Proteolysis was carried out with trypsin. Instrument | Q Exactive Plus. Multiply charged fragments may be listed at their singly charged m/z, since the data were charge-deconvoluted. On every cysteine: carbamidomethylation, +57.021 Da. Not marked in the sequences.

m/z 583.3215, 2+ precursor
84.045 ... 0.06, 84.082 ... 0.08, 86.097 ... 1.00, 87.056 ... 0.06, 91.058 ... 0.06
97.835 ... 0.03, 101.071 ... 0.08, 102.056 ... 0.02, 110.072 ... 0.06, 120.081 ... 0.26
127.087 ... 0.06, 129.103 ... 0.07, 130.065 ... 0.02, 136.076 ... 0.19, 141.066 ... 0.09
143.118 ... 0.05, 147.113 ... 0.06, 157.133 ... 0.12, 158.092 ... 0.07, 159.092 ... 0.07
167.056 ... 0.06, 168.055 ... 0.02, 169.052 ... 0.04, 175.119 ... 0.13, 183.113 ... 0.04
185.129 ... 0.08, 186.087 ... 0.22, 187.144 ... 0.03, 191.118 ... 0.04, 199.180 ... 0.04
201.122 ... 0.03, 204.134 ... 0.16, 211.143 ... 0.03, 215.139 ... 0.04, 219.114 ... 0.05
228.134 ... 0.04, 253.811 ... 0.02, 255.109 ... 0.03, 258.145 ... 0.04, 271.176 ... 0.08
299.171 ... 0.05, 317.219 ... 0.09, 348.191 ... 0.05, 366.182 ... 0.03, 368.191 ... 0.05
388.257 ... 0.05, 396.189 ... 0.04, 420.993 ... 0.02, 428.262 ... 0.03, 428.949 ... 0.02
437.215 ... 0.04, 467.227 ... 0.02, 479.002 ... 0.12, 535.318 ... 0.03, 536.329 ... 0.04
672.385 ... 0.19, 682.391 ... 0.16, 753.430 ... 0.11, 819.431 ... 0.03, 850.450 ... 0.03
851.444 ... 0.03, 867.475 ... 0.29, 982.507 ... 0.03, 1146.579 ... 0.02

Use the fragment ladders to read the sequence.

The precursor has m/z 583.3215 and charge 2+, which gives a neutral mass of 1164.628 Da.

Reading from the C-terminal end, the y series starts at water plus a proton (19.018):
y1 147.113: +128.095 = K
y2 204.134: +57.021 = G
y3 317.219: +113.085 = L/I
y4 388.257: +71.038 = A
y5 535.318: +147.061 = F
y6 682.391: +147.073 = F
y7 753.430: +71.039 = A
y8 867.475: +114.045 = N
Step from the final y ion to the whole peptide (MH+): 298.16 = a stretch of undetermined residues

For the b series, read from the N-terminus and start from a proton (1.007):
b? 186.087: +185.080 = possibly A + N, or G + Q
b? 299.171: +113.084 = L/I

Together the steps give [185.080 Da]LNAFFALGK, with each open stretch written as its mass. L stands for leucine or isoleucine, which have the same mass.

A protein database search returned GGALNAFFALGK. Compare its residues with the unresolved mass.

GGA accounts for the 185.080 gap (calc. 185.080).
The whole peptide comes to 1164.629 Da, against 1164.628 measured.

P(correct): 99%
Marked peaks: 84.082: imm. K-NH3 | 86.097: imm. L/I | 87.056: a(2) | 120.081: imm. F | 129.103: y(1)-H2O | 147.113: y(1) | 157.133: int(AL-CO) | 158.092: a(3) | 185.129: int(AL) | 186.087: b(3) | 191.118: int(AF-CO) | 204.134: y(2) | 219.114: int(AF) | 228.134: int(LN) | 271.176: a(4) | 299.171: b(4) | 317.219: y(3) | 366.182: int(AFF) | 388.257: y(4) | 396.189: b(5)-NH3 | 437.215: int(AFFA) | 467.227: b(6)-NH3 | 535.318: y(5) | 682.391: y(6) | 753.430: y(7) | 850.450: y(8)-NH3 | 867.475: y(8)